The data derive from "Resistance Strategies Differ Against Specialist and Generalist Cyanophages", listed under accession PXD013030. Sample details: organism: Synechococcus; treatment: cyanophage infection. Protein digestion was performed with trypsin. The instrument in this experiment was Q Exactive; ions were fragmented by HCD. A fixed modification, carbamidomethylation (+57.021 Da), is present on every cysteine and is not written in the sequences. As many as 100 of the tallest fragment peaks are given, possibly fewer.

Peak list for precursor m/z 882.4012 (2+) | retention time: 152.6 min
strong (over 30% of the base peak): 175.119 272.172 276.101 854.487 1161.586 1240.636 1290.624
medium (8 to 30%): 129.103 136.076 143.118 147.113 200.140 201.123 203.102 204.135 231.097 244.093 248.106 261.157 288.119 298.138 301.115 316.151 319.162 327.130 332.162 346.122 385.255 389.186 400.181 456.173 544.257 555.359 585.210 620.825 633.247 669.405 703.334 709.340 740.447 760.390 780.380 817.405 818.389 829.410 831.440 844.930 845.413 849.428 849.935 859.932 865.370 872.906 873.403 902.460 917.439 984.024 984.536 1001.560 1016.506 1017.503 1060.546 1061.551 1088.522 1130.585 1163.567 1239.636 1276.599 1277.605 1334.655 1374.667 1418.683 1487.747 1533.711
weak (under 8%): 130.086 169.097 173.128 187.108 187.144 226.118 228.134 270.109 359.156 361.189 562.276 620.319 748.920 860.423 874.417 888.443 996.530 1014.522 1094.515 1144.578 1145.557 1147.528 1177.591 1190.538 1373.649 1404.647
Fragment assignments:
y(2) 272.172
y(10) 1161.586
y(11) 1290.624
y(1) 175.119
y(8) 854.487
y(3) 385.255
y(9) 1001.560
precursor-H2O^2+ 873.403
y(9)-NH3 984.536
b(2) 231.097
a(2) 203.102
y(6) 669.405
y(7) 740.447
b(5)-H2O 456.173
y(14) 1533.711
y(5) 555.359
b(6)-H2O 585.210
internal-DGA 244.093
b(3) 346.122
y(13) 1418.683
Peptide: TEDGAECFNANGLIPR
Reliability: 99%
Mods: only the fixed ones
Theoretical neutral mass: 1762.7944 Da
Error: -3.7 ppm
Bonds covered: 12 of 15
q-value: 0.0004
Order not fixed by the main ion series: T1-E2, G4-A5, G12-L13